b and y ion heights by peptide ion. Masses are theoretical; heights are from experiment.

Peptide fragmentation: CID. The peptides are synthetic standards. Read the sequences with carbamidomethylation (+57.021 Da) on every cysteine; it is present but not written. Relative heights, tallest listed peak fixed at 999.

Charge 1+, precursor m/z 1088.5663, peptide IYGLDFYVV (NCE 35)
```text
(334.176, 10) b3
(447.260, 2) b4
(527.286, 3) y4
(562.287, 71) b5
(642.313, 4) y5
(709.356, 155) b6
(755.397, 9) y6
(812.419, 25) y7
(872.419, 533) b7
(971.487, 999) b8
(975.482, 5) y8
```

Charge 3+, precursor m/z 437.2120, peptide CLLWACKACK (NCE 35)
```text
(147.113, 12) y1
(154.075, 1) y2^2+
(189.594, 1) y3^2+
(253.641, 13) y4^2+
(274.122, 112) b2
(307.143, 10) y2
(333.657, 50) y5^2+
(369.175, 169) y6^2+
(378.181, 41) y3
(387.206, 79) b3
(462.215, 310) y7^2+
(466.728, 3) b7^2+
(502.246, 12) b8^2+
(506.276, 26) y4
(518.757, 999) y8^2+
(573.285, 23) b4
(575.299, 113) y9^2+
(582.262, 27) b9^2+
(644.323, 12) b5
(666.306, 27) y5
(737.343, 57) y6
(804.353, 7) b6
(923.423, 3) y7
(932.448, 1) b7
(1003.485, 2) b8
```

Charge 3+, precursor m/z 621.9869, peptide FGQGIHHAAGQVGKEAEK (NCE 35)
```text
(205.097, 55) b2
(276.155, 15) y2
(320.664, 1) b6^2+
(331.179, 27) y6^2+
(333.156, 67) b3
(347.193, 71) y3
(380.714, 61) y7^2+
(389.193, 12) b7^2+
(390.177, 58) b4
(424.712, 61) b8^2+
(444.743, 40) y8^2+
(460.230, 156) b9^2+
(473.254, 78) y9^2+
(476.235, 81) y4
(488.741, 87) b10^2+
(503.261, 69) b5
(508.772, 56) y10^2+
(544.291, 214) y11^2+
(552.770, 522) b11^2+
(602.305, 375) b12^2+
(604.330, 213) y5
(612.820, 283) y12^2+
(630.815, 28) b13^2+
(640.320, 89) b6
(661.352, 431) y6
(681.350, 705) y13^2+
(694.863, 49) b14^2+
(737.892, 183) y14^2+
(759.384, 145) b15^2+
(760.420, 233) y7
(766.402, 999) y15^2+
(777.379, 71) b7
(794.903, 111) b16^2+
(830.432, 114) y16^2+
(848.416, 54) b8
(859.424, 616) b17^2+
(888.479, 31) y8
(919.453, 69) b9
(945.500, 142) y9
(976.475, 46) b10
(1016.537, 77) y10
(1087.574, 62) y11
(1104.533, 39) b11
(1203.602, 28) b12
(1224.633, 11) y12
(1260.623, 9) b13
```

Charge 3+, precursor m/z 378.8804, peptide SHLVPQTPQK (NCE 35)
```text
(138.089, 19) y2^2+
(147.113, 186) y1
(186.616, 25) y3^2+
(219.129, 227) b4^2+
(225.098, 114) b2
(237.140, 205) y4^2+
(267.655, 114) b5^2+
(275.171, 43) y2
(301.169, 105) y5^2+
(331.685, 858) b6^2+
(338.182, 179) b3
(349.695, 708) y6^2+
(372.224, 999) y3
(399.229, 41) y7^2+
(430.735, 48) b8^2+
(437.251, 681) b4
(473.272, 590) y4
(494.764, 390) b9^2+
(524.301, 74) y9^2+
(534.303, 27) b5
(601.330, 82) y5
(662.362, 79) b6
(698.383, 25) y6
(763.410, 16) b7
(797.452, 6) y7
(860.462, 10) b8
```

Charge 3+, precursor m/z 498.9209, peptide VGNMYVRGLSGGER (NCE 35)
```text
(157.097, 56) b2
(175.119, 29) y1
(181.095, 5) y3^2+
(253.122, 54) y5^2+
(271.140, 135) b3
(304.162, 9) y2
(309.664, 8) y6^2+
(338.175, 6) y7^2+
(361.183, 51) y3
(402.181, 139) b4
(410.710, 47) b7^2+
(416.225, 163) y8^2+
(418.204, 205) y4
(465.759, 299) y9^2+
(505.237, 328) y5
(539.279, 85) b10^2+
(547.291, 999) y10^2+
(565.244, 67) b5
(567.790, 18) b11^2+
(612.811, 516) y11^2+
(618.321, 20) y6
(660.822, 65) b13^2+
(664.312, 24) b6
(669.833, 925) y12^2+
(675.342, 60) y7
(698.344, 961) y13^2+
(820.413, 19) b7
(831.443, 1) y8
(877.435, 12) b8
(930.512, 2) y9
(990.519, 17) b9
```

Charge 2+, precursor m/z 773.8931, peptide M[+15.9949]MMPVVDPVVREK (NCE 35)
```text
(276.155, 16) y2
(279.083, 65) b2
(364.227, 5) y6^2+
(410.124, 76) b3
(432.257, 55) y3
(471.274, 50) y8^2+
(507.176, 13) b4
(531.325, 40) y4
(569.335, 111) y10^2+
(606.245, 61) b5
(630.393, 28) y5
(634.855, 147) y11^2+
(636.319, 55) b11^2+
(700.375, 33) y12^2+
(700.840, 33) b12^2+
(705.313, 97) b6
(727.446, 999) y6
(820.340, 321) b7
(842.473, 151) y7
(917.393, 20) b8
(941.541, 83) y8
(1016.461, 20) b9
(1040.610, 47) y9
(1115.530, 18) b10
(1137.663, 290) y10
(1268.703, 51) y11
(1271.631, 28) b11
(1399.744, 68) y12
(1400.673, 39) b12
```